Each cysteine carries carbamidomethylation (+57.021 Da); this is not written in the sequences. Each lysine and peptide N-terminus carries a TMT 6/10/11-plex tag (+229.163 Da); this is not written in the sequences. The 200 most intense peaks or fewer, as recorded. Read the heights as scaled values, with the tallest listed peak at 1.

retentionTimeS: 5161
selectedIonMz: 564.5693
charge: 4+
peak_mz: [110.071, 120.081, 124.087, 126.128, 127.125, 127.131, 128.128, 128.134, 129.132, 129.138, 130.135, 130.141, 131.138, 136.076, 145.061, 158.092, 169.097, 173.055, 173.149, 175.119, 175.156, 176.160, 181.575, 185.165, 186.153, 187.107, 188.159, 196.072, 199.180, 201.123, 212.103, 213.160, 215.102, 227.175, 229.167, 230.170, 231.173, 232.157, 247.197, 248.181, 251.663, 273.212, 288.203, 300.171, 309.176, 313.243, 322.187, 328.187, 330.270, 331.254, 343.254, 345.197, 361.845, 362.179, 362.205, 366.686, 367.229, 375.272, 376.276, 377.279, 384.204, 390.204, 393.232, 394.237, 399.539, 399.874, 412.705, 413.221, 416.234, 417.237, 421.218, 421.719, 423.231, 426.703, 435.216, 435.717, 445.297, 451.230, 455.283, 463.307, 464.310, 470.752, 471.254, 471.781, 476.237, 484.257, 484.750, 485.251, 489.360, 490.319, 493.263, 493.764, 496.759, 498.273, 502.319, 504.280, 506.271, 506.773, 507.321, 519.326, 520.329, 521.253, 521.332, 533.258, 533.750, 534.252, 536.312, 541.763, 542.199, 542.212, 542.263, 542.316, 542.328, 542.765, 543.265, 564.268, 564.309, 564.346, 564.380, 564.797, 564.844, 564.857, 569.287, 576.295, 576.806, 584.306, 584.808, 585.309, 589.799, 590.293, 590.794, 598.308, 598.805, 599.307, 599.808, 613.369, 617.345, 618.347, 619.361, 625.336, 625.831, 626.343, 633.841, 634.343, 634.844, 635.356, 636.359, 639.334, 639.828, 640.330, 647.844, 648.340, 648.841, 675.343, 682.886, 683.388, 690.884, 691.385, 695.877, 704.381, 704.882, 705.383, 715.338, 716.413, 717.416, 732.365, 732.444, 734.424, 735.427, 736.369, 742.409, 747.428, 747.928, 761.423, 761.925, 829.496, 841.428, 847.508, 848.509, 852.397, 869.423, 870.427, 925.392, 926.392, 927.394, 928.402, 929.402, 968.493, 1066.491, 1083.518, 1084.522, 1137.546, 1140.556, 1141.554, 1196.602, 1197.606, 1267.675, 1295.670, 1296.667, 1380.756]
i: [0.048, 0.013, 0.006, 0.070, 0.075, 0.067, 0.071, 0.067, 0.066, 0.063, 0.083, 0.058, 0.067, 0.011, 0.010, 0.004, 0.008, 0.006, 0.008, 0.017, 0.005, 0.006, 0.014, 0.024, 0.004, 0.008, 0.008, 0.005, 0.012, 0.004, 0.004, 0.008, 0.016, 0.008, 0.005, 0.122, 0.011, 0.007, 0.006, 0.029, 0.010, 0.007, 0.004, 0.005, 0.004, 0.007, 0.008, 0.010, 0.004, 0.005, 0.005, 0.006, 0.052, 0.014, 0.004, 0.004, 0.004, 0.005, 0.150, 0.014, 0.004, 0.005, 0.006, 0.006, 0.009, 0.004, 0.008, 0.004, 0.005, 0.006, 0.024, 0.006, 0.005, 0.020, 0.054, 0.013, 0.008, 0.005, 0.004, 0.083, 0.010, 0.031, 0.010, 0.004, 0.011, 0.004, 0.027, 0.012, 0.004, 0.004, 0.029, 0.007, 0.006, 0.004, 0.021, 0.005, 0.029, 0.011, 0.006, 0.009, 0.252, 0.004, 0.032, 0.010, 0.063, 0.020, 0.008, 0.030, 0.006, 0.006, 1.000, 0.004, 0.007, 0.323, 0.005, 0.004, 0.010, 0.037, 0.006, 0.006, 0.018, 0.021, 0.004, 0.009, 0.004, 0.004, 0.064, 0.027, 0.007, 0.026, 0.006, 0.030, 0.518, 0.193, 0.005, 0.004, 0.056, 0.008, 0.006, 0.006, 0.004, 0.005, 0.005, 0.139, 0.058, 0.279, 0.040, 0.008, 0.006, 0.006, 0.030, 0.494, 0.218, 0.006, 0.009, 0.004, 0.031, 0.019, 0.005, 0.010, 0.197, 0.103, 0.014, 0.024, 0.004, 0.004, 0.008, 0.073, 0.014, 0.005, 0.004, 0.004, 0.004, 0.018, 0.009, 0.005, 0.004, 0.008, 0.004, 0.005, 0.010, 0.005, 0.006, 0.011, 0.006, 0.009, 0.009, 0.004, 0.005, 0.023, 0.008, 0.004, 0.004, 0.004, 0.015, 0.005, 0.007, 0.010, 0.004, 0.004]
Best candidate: CREGHVDLVLLVDGSK (secure, 99%)
Modified residues: only the fixed ones
Formula: C92[13C]8H169N25[15N]2O29S
Theoretical neutral mass: 2254.2509 Da
Matched intensity: 83%
Cleavages seen: 14 of 15
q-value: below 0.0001
Protein match: Matrilin-4 (Matn4, O89029)
Order taken from the database: R2-E3
Fragment matches:
110.071,imm H
126.128,reporter
127.125,reporter
127.131,reporter
128.128,reporter
128.134,reporter
129.132,reporter
129.138,reporter
130.135,reporter
130.141,reporter
131.138,reporter
145.061,internal-GS
173.055,internal-DG
185.165,internal-LV-CO
187.107,internal-VD-CO
199.180,internal-LL-CO
213.160,internal-LV
215.102,internal-VD
227.175,internal-LL
230.170,tag ion
231.173,tag ion M+1
232.157,y2++
251.663,y3-H2O++
309.176,y4-H2O++
328.187,internal-VDL
361.845,b7+++
362.179,b7+++ M+1
362.205,a1
366.686,b4++
376.276,y1
377.279,y1 M+1
390.204,b1
399.539,b8+++
399.874,b8+++ M+1
426.703,b5-NH3++
435.216,b5++
435.717,b5++ M+1
445.297,y2-H2O
463.307,y2
464.310,y2 M+1
476.237,b6-NH3++
484.750,b6++
485.251,b6++ M+1
502.319,y3-H2O
520.329,y3
521.332,y3 M+1
533.258,b7-H2O++
533.750,b7-NH3++
534.252,b7-NH3++ M+1
542.263,b7++
542.765,b7++ M+1
543.265,b7++ M+2
589.799,b8-H2O++
590.293,b8-NH3++
590.794,b8-NH3++ M+1
598.805,b8++
599.307,b8++ M+1
599.808,b8++ M+2
617.345,y4-H2O
618.347,y4-H2O M+1
635.356,y4
636.359,y4 M+1
639.334,b9-H2O++
639.828,b9-NH3++
640.330,b9-NH3++ M+1
648.340,b9++
648.841,b9++ M+1
675.343,b3
695.877,b10-H2O++
704.882,b10++
705.383,b10++ M+1
715.338,b4-NH3
716.413,y5-H2O
717.416,y5-H2O M+1
732.365,b4
734.424,y5
735.427,y5 M+1
761.423,b11++
761.925,b11++ M+1
829.496,y6-H2O
841.428,a5
847.508,y6
848.509,y6 M+1
852.397,b5-NH3
869.423,b5
870.427,b5 M+1
968.493,b6
1066.491,b7-NH3
1083.518,b7
1084.522,b7 M+1
1196.602,b8
1197.606,b8 M+1
1267.675,a9
1295.670,b9
1296.667,b9 M+1

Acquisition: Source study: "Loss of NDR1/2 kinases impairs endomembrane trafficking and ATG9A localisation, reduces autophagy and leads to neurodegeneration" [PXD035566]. Sample source (organism): Mus musculus. Sample details: strain: C57BL/6J background; material: hippocampus; time: postnatal day 20; extract: total proteome (phospho-enrichment flow-through), high-pH reversed-phase fraction; tmt mix: 5 control and 5 Ndr1/2 double knockout hippocampi; fraction: high-pH fraction 4. Enzyme: trypsin. Setup: Orbitrap Eclipse, HCD.